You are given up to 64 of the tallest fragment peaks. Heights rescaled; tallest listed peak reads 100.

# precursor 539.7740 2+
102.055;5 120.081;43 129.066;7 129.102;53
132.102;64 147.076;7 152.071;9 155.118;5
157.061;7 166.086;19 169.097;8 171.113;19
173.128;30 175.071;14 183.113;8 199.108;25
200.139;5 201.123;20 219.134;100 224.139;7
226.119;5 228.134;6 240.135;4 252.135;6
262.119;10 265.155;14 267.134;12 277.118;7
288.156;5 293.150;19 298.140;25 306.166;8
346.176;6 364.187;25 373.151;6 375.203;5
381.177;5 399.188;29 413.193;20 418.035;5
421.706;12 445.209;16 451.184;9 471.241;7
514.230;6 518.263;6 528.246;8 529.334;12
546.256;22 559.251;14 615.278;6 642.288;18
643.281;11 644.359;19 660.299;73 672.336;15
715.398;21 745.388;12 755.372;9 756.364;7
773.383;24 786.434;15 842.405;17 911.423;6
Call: TPAEFNLSSL, 99%
Modified residues: none | Formula: C48H75N11O17 | Precursor mass error: -0.7 ppm | Backbone bonds with an ion: 7 of 9 | Protein's organism: Homo sapiens
Labelled peaks: Imm-E at 102.055, Imm-F at 120.081, y(1) at 132.102, internal SS-CO at 147.076, internal SS-H2O at 157.061, internal PA at 169.097, a(2) at 171.113, internal SS at 175.071, b(2) at 199.108, internal NL-CO at 200.139, y(2)-H2O at 201.123, y(2) at 219.134, internal NL at 228.134, b(3)-H2O at 252.135, internal FN at 262.119, internal EF at 277.118, y(3)-H2O at 288.156, internal PAE at 298.140, y(3) at 306.166, internal FNL at 375.203, b(4)-H2O at 381.177, b(4) at 399.188, internal PAEF at 445.209, a(5) at 518.263, b(5)-H2O at 528.246, b(5) at 546.256, internal PAEFN at 559.251, b(6)-H2O at 642.288, b(6) at 660.299, internal PAEFNL at 672.336, a(7) at 745.388, b(7)-H2O at 755.372, b(7) at 773.383, b(8)-H2O at 842.405

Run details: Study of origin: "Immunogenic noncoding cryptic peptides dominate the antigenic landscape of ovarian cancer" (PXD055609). The specimen is from Homo sapiens. No protease step here; the peptides were measured undigested. Run on Orbitrap Eclipse, fragmented with HCD.